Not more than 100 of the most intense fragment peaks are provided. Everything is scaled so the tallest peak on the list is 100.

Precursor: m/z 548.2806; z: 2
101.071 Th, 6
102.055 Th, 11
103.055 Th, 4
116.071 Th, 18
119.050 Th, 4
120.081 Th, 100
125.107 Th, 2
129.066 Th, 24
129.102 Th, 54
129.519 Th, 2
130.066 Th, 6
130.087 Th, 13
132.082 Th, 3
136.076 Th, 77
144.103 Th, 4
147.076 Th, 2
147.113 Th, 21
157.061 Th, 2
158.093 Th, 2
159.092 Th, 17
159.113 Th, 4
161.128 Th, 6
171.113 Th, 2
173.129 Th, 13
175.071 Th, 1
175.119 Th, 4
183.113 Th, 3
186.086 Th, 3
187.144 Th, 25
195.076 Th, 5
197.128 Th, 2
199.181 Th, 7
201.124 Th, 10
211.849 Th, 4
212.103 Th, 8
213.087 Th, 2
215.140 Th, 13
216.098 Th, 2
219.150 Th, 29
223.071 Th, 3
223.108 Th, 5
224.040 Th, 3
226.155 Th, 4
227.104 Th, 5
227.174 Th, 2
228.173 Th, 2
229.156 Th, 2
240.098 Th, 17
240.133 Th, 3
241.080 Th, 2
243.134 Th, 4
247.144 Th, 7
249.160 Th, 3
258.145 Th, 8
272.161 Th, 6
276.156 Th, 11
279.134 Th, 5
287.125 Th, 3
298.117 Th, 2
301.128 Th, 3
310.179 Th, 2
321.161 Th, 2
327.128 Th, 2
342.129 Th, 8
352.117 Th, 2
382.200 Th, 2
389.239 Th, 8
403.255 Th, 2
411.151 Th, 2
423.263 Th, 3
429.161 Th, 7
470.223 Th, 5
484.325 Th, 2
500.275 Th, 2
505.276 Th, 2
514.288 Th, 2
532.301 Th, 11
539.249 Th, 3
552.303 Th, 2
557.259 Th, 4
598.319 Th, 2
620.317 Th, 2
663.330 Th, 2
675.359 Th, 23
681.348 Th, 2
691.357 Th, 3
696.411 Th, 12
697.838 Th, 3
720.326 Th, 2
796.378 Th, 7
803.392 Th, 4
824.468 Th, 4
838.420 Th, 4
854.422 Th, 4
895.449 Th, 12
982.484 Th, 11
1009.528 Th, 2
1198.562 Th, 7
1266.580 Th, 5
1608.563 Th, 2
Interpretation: LSVDQ[+0.9840]EYLK 95%
Modified residues: deamidation on Q5; Chemical formula: C49H78N10O18; Precursor error: -2.7 ppm; Intensity explained: 30%; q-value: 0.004; Protein: Iron-sulfur cluster assembly protein SufD (sufD, O32165); Location: 7-15; Species: Bacillus subtilis
Fragment ions: 102.055 immonium E; 129.102 y1-H2O; 130.087 y1-NH3; 136.076 immonium Y; 147.113 y1; 173.129 a2; 183.113 b2-H2O; 201.124 b2; 423.263 y3; 552.303 y4; 663.330 y5-H2O; 681.348 y5; 796.378 y6; 895.449 y7; 982.484 y8

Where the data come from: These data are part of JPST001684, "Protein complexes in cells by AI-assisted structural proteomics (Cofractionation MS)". The biological source of the sample is Bacillus subtilis subsp. subtilis str. 168. The sample: strain: 168. enzyme=trypsin. The instrument used was Q Exactive.